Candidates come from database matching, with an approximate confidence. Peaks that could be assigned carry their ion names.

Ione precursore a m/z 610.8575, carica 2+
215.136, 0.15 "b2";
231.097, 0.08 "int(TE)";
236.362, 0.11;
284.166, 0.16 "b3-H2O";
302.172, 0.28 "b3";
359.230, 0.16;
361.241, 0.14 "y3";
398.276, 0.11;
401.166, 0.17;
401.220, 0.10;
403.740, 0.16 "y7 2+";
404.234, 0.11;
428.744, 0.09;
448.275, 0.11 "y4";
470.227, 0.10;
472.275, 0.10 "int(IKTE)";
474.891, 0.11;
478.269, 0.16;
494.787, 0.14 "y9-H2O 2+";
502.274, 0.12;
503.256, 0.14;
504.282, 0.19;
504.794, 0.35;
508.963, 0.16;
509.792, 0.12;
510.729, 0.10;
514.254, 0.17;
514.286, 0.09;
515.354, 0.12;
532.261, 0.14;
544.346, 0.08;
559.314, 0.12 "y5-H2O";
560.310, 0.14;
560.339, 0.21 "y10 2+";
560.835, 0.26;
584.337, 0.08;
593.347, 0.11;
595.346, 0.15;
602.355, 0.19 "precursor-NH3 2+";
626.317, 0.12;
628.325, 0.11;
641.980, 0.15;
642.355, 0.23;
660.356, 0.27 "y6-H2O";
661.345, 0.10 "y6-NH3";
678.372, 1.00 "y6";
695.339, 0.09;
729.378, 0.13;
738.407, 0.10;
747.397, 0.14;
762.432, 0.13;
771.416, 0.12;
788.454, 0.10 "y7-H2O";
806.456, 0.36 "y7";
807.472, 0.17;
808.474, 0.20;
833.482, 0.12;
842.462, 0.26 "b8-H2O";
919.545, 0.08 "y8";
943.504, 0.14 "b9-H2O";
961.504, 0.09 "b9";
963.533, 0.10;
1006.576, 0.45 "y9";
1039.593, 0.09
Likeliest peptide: TLSIKTESTLK, almost certain
Modifications: none; Molecular formula: C53H97N13O19; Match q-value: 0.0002; Order not fixed by the main ion series: T6-E7, L10-K11

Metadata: This one is from Ovis aries. Digest: trypsin. MS instrument: timsTOF Pro.